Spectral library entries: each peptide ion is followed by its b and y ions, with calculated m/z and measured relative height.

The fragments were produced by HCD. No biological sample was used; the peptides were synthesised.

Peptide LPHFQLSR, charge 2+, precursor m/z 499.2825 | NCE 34
[
175.119 8 y1+
211.144 5 b2+
262.151 3 y2+
348.203 5 b3+
375.235 7 y3+
394.214 100 y6++
442.741 39 y7++
503.294 27 y4+
623.330 5 b5+
650.362 80 y5+
787.421 35 y6+
884.474 8 y7+
]

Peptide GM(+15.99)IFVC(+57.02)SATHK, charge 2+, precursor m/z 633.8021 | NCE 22
[
205.064 60 b2+
318.148 40 b3+
531.774 40 y9++
564.285 40 b5+
703.319 60 y6+
802.388 60 y7+
949.456 100 y8+
1062.540 40 y9+
]

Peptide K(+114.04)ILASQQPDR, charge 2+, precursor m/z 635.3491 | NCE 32
[
175.119 7 y1+
356.229 10 b2+
387.199 11 y3+
469.313 9 b3+
515.257 5 y4+
540.350 2 b4+
643.316 5 y5+
730.348 22 y6+
801.385 44 y7+
883.500 3 b7+
914.469 100 y8+
1027.553 15 y9+
]

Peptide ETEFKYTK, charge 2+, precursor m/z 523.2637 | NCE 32
[
147.113 86 y1+
231.098 38 b2+
248.160 66 y2+
343.697 30 y5++
360.140 10 b3+
408.219 13 y6++
411.224 100 y3+
458.742 66 y7++
507.209 2 b4+
539.319 65 y4+
635.304 2 b5+
686.387 84 y5+
815.430 62 y6+
899.415 9 b7+
916.477 12 y7+
]

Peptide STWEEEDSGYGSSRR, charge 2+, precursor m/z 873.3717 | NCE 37
[
175.119 52 y1+
189.087 6 b2+
375.166 4 b3+
435.215 100 y8++
492.728 15 y9++
504.209 5 b4+
557.250 20 y10++
621.771 22 y11++
686.292 5 y12++
762.294 6 b6+
779.332 18 y13++
869.422 29 y8+
1113.492 6 y10+
]

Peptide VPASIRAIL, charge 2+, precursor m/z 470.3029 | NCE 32
[
132.102 6 y1+
197.128 9 b2+
268.166 2 b3+
420.769 100 y8++
472.324 4 y4+
585.408 7 y5+
672.440 62 y6+
695.420 1 b7+
743.477 97 y7+
840.530 38 y8+
]

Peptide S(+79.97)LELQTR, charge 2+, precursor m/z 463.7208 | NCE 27
[
175.119 6 y1+
259.158 1 y4++
276.167 13 y2+
281.090 5 b2+
323.680 1 y5++
380.222 1 y6++
404.225 31 y3+
410.132 6 b3+
517.309 100 y4+
646.352 76 y5+
759.436 13 y6+
]

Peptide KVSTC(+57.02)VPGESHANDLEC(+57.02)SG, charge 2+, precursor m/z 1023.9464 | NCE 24
[
228.171 6 b2+
315.203 5 b3+
323.102 20 y3+
416.250 3 b4+
452.145 9 y4+
565.229 10 y5+
576.281 8 b5+
675.349 100 b6+
680.256 4 y6+
684.322 3 b13++
741.836 18 b14++
794.299 7 y7+
798.378 18 b15++
829.424 2 b8+
862.899 60 b16++
865.336 7 y8+
910.365 12 y17++
942.914 53 b17++
958.466 17 b9+
959.899 3 y18++
986.430 44 b18++
1002.395 7 y9+
1045.498 9 b10+
1089.427 18 y10+
1182.557 8 b11+
1253.594 11 b12+
1275.491 5 y12+
1372.543 59 y13+
1471.612 3 y14+
1482.664 3 b14+
]

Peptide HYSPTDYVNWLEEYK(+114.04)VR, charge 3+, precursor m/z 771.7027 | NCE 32
[
175.119 19 y1+
243.111 6 b4++
301.130 24 b2+
388.162 7 b3+
516.325 7 y3+
679.389 26 y4+
701.289 40 b6+
808.431 38 y5+
864.352 40 b7+
937.474 100 y6+
963.421 24 b8+
1050.558 66 y7+
1077.464 57 b9+
1236.637 30 y8+
1263.543 8 b10+
1350.680 19 y9+
]

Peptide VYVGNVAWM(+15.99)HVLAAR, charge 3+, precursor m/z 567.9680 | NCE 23
[
263.139 34 b2+
317.193 2 y3+
362.207 4 b3+
430.277 2 y4+
500.263 4 y8++
535.782 12 y9++
585.316 5 y10++
636.813 2 b11++
642.338 6 y11++
666.405 2 y6+
670.848 53 y12++
693.355 1 b12++
720.382 100 y13++
801.914 15 y14++
813.440 1 y7+
999.519 2 y8+
1070.556 2 y9+
]

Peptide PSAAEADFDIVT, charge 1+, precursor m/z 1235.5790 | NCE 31
[
185.092 6 b2+
256.129 18 b3+
327.166 29 b4+
456.209 40 b5+
527.246 34 b6+
642.273 54 b7+
789.341 17 b8+
904.368 100 b9+
1017.452 20 b10+
1116.521 8 b11+
]

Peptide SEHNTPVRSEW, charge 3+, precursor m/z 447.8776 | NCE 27
[
205.097 43 y1+
217.082 10 b2+
234.596 2 b4++
285.119 15 b5++
333.646 18 b6++
334.140 4 y2+
354.141 28 b3+
387.201 46 y6++
437.725 1 y7++
461.230 47 b8++
468.184 32 b4+
504.746 13 b9++
563.275 6 y9++
569.268 100 b10++
577.273 54 y4+
627.797 2 y10++
666.284 1 b6+
676.341 43 y5+
765.353 1 b7+
773.394 69 y6+
874.442 1 y7+
921.454 2 b8+
988.485 1 y8+
]

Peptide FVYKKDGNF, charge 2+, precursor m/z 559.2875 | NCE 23
[
166.086 6 y1+
247.144 51 b2+
337.151 2 y3+
410.207 6 b3+
436.219 66 y7++
476.748 20 b8++
485.753 66 y8++
580.273 15 y5+
708.367 20 y6+
781.424 3 b6+
838.446 4 b7+
871.431 100 y7+
952.489 3 b8+
970.499 4 y8+
]